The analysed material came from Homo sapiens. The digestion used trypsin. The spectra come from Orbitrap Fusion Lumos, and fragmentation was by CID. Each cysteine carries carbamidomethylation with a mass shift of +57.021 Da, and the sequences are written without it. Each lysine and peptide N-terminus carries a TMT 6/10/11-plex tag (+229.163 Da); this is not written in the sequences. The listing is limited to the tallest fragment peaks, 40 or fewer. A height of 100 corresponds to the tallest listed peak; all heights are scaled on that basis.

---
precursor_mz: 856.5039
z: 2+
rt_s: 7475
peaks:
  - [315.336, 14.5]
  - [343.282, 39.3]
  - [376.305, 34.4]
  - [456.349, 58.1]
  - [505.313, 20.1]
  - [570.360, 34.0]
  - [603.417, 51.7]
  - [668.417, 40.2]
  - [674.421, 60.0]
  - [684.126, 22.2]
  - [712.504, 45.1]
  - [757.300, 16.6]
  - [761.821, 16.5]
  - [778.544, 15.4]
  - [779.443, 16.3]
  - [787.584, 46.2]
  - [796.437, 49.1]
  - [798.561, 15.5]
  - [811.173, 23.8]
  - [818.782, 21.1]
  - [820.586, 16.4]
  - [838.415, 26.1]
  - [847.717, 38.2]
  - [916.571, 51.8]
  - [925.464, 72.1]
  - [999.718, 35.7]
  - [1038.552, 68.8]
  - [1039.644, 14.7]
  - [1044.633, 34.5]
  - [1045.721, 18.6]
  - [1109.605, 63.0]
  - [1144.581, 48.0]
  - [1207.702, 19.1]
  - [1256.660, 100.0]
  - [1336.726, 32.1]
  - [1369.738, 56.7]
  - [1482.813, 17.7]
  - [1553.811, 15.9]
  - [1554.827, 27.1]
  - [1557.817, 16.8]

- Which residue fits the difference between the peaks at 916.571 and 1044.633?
  Difference 128.062, in line with glutamine (Q) (residue mass 128.059).

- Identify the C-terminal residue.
  K (lysine).

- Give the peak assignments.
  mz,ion
456.349,b2
505.313,y2
603.417,b3
674.421,b4
779.443,y4-NH3
796.437,y4
916.571,b6
925.464,y5
1038.552,y6
1044.633,b7
1109.605,y7
1207.702,b8
1256.660,y8
1336.726,b9
1369.738,y9

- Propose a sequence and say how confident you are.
  LIFAIEQYEK
Match confidence: 99%
Close rivals: n/a